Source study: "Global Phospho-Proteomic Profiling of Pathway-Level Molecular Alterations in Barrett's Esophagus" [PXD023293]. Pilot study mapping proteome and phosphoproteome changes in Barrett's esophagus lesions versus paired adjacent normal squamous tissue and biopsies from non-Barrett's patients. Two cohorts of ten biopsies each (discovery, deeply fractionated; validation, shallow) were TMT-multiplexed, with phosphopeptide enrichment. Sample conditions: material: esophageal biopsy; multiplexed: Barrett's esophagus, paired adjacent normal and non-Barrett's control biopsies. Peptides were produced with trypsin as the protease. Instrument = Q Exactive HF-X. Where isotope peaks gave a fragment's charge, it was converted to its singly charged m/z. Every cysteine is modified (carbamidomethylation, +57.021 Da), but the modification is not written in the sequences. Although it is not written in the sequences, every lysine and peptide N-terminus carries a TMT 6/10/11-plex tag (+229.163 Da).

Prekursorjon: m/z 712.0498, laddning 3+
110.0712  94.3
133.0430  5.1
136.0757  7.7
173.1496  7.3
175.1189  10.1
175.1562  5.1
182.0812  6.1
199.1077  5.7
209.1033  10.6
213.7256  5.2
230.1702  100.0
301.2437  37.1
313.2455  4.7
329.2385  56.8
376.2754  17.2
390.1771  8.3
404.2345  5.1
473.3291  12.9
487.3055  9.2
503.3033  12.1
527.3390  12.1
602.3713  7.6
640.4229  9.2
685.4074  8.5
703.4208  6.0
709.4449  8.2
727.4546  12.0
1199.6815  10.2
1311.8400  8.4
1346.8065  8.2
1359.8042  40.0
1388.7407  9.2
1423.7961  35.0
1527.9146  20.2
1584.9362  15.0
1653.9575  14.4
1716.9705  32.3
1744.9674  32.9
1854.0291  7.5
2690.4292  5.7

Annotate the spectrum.
- 110.0712: Imm-H
- 133.0430: Imm-C(cam)
- 136.0757: Imm-Y
- 182.0812: y(1)+
- 199.1077: int. PT
- 209.1033: int. HA
- 230.1702: whole tag
- 301.2437: a(1)+
- 329.2385: b(1)+
- 390.1771: y(3)+
- 527.3390: b(3)+
- 640.4229: b(4)+
- 709.4449: b(5)-H2O+
- 727.4546: b(5)+
- 1311.8400: b(8)+
- 1527.9146: b(10)+
- 1584.9362: b(11)+
- 1716.9705: a(12)+
- 1744.9674: b(12)+

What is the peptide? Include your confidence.
* VPTISINKTDGCHAY (prob. 99%)